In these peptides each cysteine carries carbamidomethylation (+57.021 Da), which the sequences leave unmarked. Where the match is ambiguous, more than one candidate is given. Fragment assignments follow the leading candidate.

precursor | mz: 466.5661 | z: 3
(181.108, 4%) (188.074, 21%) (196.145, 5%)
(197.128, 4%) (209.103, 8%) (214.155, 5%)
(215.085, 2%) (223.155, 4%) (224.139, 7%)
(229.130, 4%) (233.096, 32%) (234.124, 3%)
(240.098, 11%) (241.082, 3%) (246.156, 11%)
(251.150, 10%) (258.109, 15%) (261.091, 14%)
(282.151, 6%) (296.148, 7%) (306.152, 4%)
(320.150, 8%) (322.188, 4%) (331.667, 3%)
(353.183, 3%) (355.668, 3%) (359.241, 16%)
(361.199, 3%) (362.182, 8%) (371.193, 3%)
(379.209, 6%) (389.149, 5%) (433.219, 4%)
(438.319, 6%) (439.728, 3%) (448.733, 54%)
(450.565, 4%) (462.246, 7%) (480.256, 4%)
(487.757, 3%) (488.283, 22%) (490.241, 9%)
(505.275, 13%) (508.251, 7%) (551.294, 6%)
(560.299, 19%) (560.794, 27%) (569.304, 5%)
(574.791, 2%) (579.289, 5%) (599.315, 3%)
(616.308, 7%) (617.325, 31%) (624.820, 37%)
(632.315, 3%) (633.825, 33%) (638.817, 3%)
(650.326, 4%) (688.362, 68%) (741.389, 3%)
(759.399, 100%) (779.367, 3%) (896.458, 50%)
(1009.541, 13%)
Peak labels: [(246.156, "y2"), (359.241, "y3"), (488.283, "y4"), (617.325, "y5"), (688.362, "y6"), (759.399, "y7"), (896.458, "y8"), (448.733, "y8^2"), (1009.541, "y9"), (505.275, "y9^2"), (569.304, "y10^2"), (633.825, "y11^2"), (261.091, "b2"), (389.149, "b3"), (320.150, "b5^2"), (355.668, "b6^2"), (229.130, "y2-NH3"), (599.315, "y5-H2O"), (741.389, "y7-H2O"), (439.728, "y8-H2O^2"), (560.299, "y10-H2O^2"), (560.794, "y10-NH3^2"), (624.820, "y11-H2O^2"), (233.096, "a2"), (181.108, "int HA-CO"), (209.103, "int HA"), (223.155, "int LH-CO"), (240.098, "int EQ-H2O"), (251.150, "int LH"), (258.109, "int EQ"), (322.188, "int LHA"), (353.183, "int EQL-H2O"), (371.193, "int EQL"), (379.209, "int QLH"), (508.251, "int EQLH")]
Putative peptide: MEQLHAAEEIAR
Conf.: 0.99
Not ruled out: none found
Mods: none; Theoretical neutral mass: 1396.6769 Da; Bond coverage: 10 of 11; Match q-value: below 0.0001; From protein: D-lactate dehydrogenase (cytochrome) (CTHT_0020690, G0S3E2); Location: 100-111; Stretches of unproven order: A11-R12

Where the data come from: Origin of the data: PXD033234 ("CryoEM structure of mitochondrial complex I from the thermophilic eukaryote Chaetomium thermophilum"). This one is from Thermochaetoides thermophila. Purified complex I reduced with TCEP, alkylated with IAA, digested on S-Trap, C18 desalted; nanoLC on 50 cm C18 column, 45 min gradient, Orbitrap Fusion Lumos data-dependent HCD. The sample: material: purified mitochondrial complex I. The protease here was trypsin. Mass spectrometer: Orbitrap Fusion Lumos. Fragmentation method: HCD.